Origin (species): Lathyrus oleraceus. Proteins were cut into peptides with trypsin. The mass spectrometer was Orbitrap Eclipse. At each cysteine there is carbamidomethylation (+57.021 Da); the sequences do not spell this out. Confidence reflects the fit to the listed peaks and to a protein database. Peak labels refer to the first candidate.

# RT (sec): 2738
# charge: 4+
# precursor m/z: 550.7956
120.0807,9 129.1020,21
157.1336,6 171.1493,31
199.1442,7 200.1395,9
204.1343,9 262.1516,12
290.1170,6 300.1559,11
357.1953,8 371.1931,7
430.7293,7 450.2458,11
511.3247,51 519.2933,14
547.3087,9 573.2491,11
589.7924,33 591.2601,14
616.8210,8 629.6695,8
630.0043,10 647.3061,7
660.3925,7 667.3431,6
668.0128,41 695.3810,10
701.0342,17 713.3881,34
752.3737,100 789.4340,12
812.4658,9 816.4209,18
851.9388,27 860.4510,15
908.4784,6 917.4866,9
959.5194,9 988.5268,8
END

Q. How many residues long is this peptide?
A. Its length is 21 residues.

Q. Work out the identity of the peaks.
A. 262.1516 -> y2, 589.7924 -> y11^2, 647.3061 -> y12^2, 752.3737 -> y14^2, 816.4209 -> y15^2, 851.9388 -> y16^2, 908.4784 -> y17^2, 629.6695 -> y18^3, 668.0128 -> y19^3, 701.0342 -> y20^3, 199.1442 -> b2, 171.1493 -> a2, 200.1395 -> int. AK, 300.1559 -> int. N(deam)AL, 371.1931 -> int. N(deam)ALA, 630.0043 -> y18^3+i

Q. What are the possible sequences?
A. VVN(deam)ALAKPIDGRGEISTSESR (prob. 0.95)

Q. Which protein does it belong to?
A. ATP synthase subunit alpha, chloroplastic (atpA, P08215, Pisum sativum), residues 108 to 128; the same sequence is also encoded elsewhere (other genes: 2).

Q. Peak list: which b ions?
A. b2.